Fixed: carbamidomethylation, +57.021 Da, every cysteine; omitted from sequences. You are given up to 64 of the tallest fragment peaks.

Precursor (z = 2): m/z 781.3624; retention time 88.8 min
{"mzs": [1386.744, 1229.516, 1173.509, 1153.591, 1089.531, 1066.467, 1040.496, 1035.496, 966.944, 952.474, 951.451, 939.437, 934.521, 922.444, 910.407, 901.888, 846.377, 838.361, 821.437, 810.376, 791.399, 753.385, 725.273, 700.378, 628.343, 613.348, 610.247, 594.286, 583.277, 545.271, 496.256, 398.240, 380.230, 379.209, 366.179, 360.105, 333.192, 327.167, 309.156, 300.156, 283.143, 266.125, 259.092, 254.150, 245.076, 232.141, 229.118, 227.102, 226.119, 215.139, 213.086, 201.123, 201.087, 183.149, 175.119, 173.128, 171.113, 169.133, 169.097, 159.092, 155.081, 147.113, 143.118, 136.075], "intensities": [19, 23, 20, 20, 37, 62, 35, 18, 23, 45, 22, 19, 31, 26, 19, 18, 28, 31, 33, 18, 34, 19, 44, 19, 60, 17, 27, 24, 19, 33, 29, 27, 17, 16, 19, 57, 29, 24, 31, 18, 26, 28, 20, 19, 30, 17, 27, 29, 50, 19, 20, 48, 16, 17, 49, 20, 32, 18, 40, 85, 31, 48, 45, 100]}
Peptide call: DEDLHDILDYWK 0.99
Mods: none | Chemical formula: C71H100N16O24 | Explained intensity: 37% | Backbone bonds with an ion: 10 of 11 | Residues the ladder does not order: D1-E2
Ion assignments: 136.075 Imm-Y; 147.113 y(1); 159.092 Imm-W; 245.076 b(2); 333.192 y(2); 360.105 b(3); 366.179 internal-DLH; 496.256 y(3); 545.271 y(8)²⁺; 610.247 b(5); 725.273 b(6); 838.361 b(7); 951.451 b(8); 952.474 y(7); 1066.467 b(9); 1089.531 y(8); 1229.516 b(10)

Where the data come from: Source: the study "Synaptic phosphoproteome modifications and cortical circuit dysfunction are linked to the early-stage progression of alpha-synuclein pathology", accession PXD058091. Sample species: Mus musculus. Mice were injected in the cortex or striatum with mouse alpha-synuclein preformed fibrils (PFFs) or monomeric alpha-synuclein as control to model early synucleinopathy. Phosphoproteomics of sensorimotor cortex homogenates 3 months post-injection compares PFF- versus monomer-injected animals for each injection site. Sample details: strain: C57; material: sensorimotor cortex homogenate; treatment: alpha-synuclein preformed fibrils; time: 3 months post-injection; extract: phosphopeptide enrichment (PolyMAC). The protease used was trypsin. Note that the data were acquired on Orbitrap Fusion Lumos with HCD fragmentation.